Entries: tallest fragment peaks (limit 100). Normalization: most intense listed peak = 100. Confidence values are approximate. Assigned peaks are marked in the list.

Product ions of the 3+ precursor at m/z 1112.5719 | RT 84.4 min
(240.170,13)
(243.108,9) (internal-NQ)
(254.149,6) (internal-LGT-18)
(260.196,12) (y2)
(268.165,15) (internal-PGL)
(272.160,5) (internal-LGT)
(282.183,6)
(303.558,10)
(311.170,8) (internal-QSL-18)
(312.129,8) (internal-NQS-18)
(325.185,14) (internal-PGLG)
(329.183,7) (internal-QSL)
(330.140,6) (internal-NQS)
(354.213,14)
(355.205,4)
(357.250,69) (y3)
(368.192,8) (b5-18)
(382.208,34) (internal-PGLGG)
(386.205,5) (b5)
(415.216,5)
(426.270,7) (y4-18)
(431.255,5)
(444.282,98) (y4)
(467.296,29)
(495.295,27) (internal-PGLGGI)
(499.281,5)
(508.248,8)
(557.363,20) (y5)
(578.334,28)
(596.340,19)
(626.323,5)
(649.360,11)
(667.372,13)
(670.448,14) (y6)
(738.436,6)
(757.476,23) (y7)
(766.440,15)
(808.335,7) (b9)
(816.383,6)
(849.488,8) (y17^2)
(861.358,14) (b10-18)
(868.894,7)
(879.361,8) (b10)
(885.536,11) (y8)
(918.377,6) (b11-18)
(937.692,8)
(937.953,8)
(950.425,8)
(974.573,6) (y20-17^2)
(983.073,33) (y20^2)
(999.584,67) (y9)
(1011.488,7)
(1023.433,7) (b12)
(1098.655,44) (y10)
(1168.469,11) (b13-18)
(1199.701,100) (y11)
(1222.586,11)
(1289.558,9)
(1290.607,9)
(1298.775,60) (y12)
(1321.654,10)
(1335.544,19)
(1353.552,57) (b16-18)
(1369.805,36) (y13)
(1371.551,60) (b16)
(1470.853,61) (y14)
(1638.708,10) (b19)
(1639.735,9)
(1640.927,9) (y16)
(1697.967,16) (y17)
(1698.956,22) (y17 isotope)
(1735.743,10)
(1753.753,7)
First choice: GGLGTGMSM(ox)AGSYGGAPGLGGITAVTVNQSLLSPLK
Est. probability: 55%
Close rivals: GGLGTGM(ox)SMAGSYGGAPGLGGITAVTVNQSLLSPLK (confidence 45%)
The site of the modification is ambiguous.

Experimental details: Sample origin: Bos taurus. The sample: strain: German Holstein; material: kidney cortex and medulla; medium: total mixed ration, 15% crude protein. Cleaved with trypsin. The data come from Q Exactive HF.